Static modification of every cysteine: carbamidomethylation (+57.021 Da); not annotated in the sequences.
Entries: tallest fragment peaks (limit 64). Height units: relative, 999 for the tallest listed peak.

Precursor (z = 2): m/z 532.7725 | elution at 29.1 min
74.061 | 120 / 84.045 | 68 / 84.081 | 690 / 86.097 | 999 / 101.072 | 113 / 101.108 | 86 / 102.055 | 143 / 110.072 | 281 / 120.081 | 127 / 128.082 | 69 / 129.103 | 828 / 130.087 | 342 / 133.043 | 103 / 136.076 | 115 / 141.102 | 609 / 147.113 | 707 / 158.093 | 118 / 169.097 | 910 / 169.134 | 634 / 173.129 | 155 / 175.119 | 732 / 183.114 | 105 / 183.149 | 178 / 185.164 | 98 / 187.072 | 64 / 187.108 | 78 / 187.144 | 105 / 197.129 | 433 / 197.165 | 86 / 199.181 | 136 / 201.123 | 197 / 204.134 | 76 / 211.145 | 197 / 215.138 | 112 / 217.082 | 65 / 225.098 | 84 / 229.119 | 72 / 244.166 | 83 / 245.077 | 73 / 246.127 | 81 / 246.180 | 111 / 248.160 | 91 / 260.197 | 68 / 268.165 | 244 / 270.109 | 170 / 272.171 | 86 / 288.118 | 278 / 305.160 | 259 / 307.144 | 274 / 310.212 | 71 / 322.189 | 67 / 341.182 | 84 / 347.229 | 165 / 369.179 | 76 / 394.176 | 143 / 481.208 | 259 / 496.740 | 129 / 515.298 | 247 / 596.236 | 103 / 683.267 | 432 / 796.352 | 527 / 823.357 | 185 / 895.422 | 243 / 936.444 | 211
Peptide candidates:
- KLEEENFR 98%
Modifications: none; Chemical formula: C46H73N13O16; Calculated monoisotopic mass: 1063.5298 Da; Precursor error: +0.6 ppm; Cleavages seen: 4 of 7; Protein: Myosin-2 (myo-2, P12845); Protein's organism: Caenorhabditis elegans
Identified fragments: 84.045: imm(E-H2O), 84.081: imm(K-NH3), 86.097: imm(L/I), 101.108: a1+, 102.055: imm(E), 120.081: imm(F), 158.093: y1-NH3+, 175.119: y1+, 305.160: y2-NH3+, 322.189: y2+, 823.357: y6+, 936.444: y7+

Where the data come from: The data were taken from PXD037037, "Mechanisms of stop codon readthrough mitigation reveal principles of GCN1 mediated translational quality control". The study's record names Caenorhabditis elegans and Homo sapiens. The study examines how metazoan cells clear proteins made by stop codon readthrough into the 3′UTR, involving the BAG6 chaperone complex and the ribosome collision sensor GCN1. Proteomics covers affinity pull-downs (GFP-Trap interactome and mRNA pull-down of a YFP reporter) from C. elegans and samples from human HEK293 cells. Protease for the digest: trypsin. The measurements used Q Exactive HF as the mass spectrometer and HCD for fragmentation.